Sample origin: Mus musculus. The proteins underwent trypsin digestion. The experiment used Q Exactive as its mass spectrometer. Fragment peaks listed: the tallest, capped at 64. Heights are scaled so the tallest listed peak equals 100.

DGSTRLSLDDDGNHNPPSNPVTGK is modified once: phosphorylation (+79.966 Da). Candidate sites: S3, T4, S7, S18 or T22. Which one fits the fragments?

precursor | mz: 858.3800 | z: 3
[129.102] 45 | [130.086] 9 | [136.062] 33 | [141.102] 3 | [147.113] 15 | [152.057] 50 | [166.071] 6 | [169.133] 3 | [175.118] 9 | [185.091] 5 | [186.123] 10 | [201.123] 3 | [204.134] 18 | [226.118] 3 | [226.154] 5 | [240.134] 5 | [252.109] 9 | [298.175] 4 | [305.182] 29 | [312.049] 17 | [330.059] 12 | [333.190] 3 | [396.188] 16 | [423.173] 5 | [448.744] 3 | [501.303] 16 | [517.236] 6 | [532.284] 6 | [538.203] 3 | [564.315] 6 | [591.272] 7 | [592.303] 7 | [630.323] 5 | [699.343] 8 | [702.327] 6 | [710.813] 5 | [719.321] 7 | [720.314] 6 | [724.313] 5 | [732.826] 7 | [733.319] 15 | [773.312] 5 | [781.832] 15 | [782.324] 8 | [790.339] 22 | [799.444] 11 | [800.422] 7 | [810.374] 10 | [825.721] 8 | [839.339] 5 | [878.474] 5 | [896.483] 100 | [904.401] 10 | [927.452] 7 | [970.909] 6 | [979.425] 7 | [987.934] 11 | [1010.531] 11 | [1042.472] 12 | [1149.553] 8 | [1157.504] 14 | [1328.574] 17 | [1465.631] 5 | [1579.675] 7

It is on S7, making the peptide DGSTRLS(+79.97)LDDDGNHNPPSNPVTGK. The fragment evidence, b5 at 517.236 and b6 at 630.323, agrees with S7 but not with T4. Fits S7, not S3: b5 at 517.236 and b6 at 630.323. Modification at S7 explains b15++ at 839.339, y9 at 896.483 and y10 at 1010.531; modification at S18 does not.

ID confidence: 98%
Assigned peaks:
- y1 +K, 147.11
- y2 +G, 204.13
- y3 +T, 305.18
- y5 +PV, 501.30
- y9, 896.48
- y9++, 448.74
- y10 +N, 1010.53
- b5, 517.24
- b6 +L, 630.32
- b15++, 839.34
- y1-H2O, 129.10
- y1-NH3, 130.09
- y2-H2O, 186.12
- y9-H2O, 878.47
- b7-H3PO4, 699.34
- b9-H3PO4, 927.45
- b10-H3PO4, 1042.47
- b13-H3PO4, 1328.57
- b14-H3PO4, 1465.63
- b14-H3PO4++, 733.32
- b14-H2O++, 773.31
- b15-H3PO4, 1579.68
- b15-H3PO4++, 790.34
- b19-H3PO4++, 987.93
- p-H3PO4+++, 825.72
- int PS, 185.09
- int VT, 201.12
- int NH, 252.11
- int PVT, 298.18
- int NPPS, 396.19
- int GNHN, 423.17